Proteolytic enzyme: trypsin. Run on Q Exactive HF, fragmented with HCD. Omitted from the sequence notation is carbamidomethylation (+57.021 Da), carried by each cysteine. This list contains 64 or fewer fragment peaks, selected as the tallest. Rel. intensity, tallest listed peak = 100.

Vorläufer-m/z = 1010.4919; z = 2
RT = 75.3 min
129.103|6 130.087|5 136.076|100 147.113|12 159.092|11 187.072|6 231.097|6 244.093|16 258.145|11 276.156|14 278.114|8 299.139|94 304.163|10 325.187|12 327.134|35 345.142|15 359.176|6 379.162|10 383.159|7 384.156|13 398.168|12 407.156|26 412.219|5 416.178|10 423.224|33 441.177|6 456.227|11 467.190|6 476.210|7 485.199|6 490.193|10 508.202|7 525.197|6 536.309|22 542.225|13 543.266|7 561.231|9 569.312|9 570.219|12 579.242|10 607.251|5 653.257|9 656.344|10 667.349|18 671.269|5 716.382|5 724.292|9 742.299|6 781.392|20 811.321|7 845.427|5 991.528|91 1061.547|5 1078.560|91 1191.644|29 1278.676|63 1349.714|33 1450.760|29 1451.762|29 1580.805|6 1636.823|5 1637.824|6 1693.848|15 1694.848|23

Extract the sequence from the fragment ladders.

Precursor m/z 1010.4919, charge 2+, neutral mass 2018.969 Da.

The y-ion series, read from the C-terminus, with a start of 19.018 (water plus a proton):
y1 147.113: +128.095 = K
y2 276.156: +129.043 = E
y3 423.224: +147.068 = F
y4 536.309: +113.085 = L/I
y5 667.349: +131.040 = M
y6 781.392: +114.043 = N
y8 991.528: +210.136 = a mass that would fit L/I + P
y9 1078.560: +87.032 = S
y10 1191.644: +113.084 = L/I
y11 1278.676: +87.032 = S
y12 1349.714: +71.038 = A
y13 1450.760: +101.046 = T
y? 1636.823: +186.063 = a mass that would fit W, or A + D, or E + G
y? 1693.848: +57.025 = G
Subtract the last y ion from the whole peptide (MH+): 326.13 = perhaps Y + Y

From the N-terminus, the b series, with one proton (1.007) as its origin:
b2 327.134: +326.127 = perhaps Y + Y
b3 384.156: +57.022 = G
b4 441.177: +57.021 = G
b5 570.219: +129.042 = E
b6 671.269: +101.050 = T
b7 742.299: +71.030 = A

Putting the steps together: (326.127 Da)GGETASLS(210.136 Da)NMLFEK. This is not a full sequence. Mass does not tell L from I, so L stands for either.

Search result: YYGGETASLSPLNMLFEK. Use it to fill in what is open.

YY accounts for the 326.127 gap (calc. 326.127).
PL accounts for the 210.136 gap (calc. 210.137).
Calculated mass 2018.966 Da; observed 2018.969 Da.

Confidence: near certain
Annotation:
* 129.10 = y1-18
* 130.09 = y1-17
* 136.08 = Imm-Y
* 147.11 = y1
* 187.07 = internal GE
* 231.10 = internal ET
* 244.09 = internal GGE
* 258.15 = y2-18
* 276.16 = y2
* 278.11 = internal YGG
* 299.14 = a2
* 325.19 = internal PLN
* 327.13 = b2
* 345.14 = internal GGET
* 359.18 = internal LNM
* 384.16 = b3
* 407.16 = internal YGGE
* 412.22 = internal SPLN
* 423.22 = y3
* 441.18 = b4
* 456.23 = internal PLNM
* 536.31 = y4
* 542.23 = a5
* 569.31 = internal PLNML
* 570.22 = b5
* 653.26 = b6-18
* 667.35 = y5
* 671.27 = b6
* 716.38 = internal PLNMLF
* 724.29 = b7-18
* 742.30 = b7
* 781.39 = y6
* 811.32 = b8-18
* 991.53 = y8
* 1078.56 = y9
* 1191.64 = y10
* 1278.68 = y11
* 1349.71 = y12
* 1450.76 = y13
* 1451.76 = y13 M+1
* 1636.82 = y15
* 1637.82 = y15 M+1
* 1693.85 = y16
* 1694.85 = y16 M+1